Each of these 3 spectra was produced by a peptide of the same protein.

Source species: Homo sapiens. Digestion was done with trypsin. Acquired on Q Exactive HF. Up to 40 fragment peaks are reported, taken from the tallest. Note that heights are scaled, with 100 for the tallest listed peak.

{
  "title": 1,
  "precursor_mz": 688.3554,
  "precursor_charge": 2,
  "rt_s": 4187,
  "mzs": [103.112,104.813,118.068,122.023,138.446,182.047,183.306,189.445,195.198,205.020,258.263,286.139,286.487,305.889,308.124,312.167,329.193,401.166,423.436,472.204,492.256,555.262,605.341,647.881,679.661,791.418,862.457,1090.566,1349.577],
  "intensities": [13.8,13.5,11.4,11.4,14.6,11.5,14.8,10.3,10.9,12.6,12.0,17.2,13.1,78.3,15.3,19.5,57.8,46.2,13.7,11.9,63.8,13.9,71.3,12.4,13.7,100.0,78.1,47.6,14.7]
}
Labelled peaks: 329.193 y3 +PGR, 492.256 y4 +Y, 605.341 y5 +L, 791.418 y6 +W, 862.457 y7 +A, 1090.566 y9 +DL, 286.139 b3 +DGL, 401.166 b4 +D, 312.167 y3-NH3
Candidates, best first:
  DGLDLAWLYPGR, 0.99

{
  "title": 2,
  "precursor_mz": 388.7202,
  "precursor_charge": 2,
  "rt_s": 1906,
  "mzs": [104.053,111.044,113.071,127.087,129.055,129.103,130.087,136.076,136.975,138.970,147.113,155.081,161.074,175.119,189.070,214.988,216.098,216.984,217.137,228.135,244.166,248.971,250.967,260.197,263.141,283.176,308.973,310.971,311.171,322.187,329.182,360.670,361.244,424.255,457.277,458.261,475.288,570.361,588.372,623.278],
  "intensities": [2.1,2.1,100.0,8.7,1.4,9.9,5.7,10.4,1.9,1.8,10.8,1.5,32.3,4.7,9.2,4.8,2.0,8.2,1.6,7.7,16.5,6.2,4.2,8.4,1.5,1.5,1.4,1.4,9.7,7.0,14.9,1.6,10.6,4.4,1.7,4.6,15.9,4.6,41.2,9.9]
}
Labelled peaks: 147.113 y1 +K, 260.197 y2 +L, 361.244 y3 +T, 475.288 y4 +N, 588.372 y5 +L, 189.070 b2 +GM, 129.103 y1-H2O, 130.087 y1-NH3, 457.277 y4-H2O, 458.261 y4-NH3, 570.361 y5-H2O, 161.074 a2, 311.171 int LNT-H2O, 329.182 int LNT, 104.053 Imm-M
Candidates, best first:
  GMLNTLK, 0.99

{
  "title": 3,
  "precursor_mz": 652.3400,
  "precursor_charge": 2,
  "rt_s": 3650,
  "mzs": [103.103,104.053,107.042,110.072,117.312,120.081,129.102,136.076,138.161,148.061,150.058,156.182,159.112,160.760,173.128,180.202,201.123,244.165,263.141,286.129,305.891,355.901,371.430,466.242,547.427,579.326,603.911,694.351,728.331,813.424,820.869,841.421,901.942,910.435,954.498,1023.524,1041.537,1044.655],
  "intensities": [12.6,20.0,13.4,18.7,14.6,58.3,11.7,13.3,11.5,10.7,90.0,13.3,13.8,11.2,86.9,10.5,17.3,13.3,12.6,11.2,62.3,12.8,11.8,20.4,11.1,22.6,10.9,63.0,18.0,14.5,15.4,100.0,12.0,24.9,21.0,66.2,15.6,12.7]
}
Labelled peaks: 150.058 y1 +M, 263.141 y2 +I, 201.123 b2 +IS, 466.242 b4 +QH, 579.326 b5 +L, 694.351 b6 +D, 841.421 b7 +F, 954.498 b8 +I, 1041.537 b9 +S, 1023.524 b9-H2O, 173.128 a2, 813.424 a7, 104.053 Imm-M, 110.072 Imm-H, 120.081 Imm-F
Candidates, best first:
  ISQHLDFISIM, 0.99

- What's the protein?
  Chitinase-3-like protein 1 (CHI3L1, P36222).

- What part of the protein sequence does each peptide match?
  GMLNTLK (78-84), DGLDLAWLYPGR (133-144), ISQHLDFISIM (194-204).

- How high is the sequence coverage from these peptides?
  Coverage: 30 of 383 residues, 8%.